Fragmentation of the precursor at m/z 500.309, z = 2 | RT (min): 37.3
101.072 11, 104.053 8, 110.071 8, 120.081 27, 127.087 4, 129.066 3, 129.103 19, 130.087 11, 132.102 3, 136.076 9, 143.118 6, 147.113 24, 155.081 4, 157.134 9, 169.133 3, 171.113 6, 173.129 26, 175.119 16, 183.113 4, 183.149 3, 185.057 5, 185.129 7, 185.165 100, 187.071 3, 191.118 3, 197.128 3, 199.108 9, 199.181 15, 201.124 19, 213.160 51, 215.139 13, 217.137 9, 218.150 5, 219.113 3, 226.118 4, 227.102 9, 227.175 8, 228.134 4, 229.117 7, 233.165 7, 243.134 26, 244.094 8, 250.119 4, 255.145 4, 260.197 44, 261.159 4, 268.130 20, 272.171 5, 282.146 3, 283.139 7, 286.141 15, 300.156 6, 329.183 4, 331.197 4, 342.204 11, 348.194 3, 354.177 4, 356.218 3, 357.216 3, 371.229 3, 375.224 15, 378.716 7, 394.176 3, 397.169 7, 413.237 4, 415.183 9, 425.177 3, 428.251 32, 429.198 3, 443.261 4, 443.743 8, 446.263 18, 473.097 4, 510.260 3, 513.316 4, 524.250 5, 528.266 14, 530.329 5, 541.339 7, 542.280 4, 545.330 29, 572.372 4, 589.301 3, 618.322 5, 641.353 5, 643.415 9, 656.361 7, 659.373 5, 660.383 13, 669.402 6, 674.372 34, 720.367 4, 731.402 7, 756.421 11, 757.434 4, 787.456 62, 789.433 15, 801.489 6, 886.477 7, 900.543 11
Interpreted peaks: y1 (147.113); y2 (260.197); y3 (375.224); y4 (446.263); y5 (545.330); y6 (674.372); y7 (787.456); y8 (900.543); b2 (213.160); y1-H2O (129.103); y1-NH3 (130.087); y3-H2O (357.216); y4-H2O (428.251); y6-H2O (656.361); a2 (185.165); int VA-CO (143.118); int VA (171.113); int AD (187.071); int LL-CO (199.181); int EV-CO (201.124); int LE-CO (215.139); int LL (227.175); int EV (229.117); int LE (243.134); int EVA-H2O (282.146); int VAD (286.141); int EVA (300.156); int LEV (342.204); int LLE (356.218); int LEVA (413.237); int EVAD (415.183)
Match: VLLEVADLK [almost certain]
Molecular formula: C46H82N10O14
Monoisotopic mass: 998.6012 Da
Intensity explained: 57%
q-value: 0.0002
Residues whose order the peaks leave open: none

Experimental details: Proteolytic enzyme: trypsin. The instrument used was Q Exactive.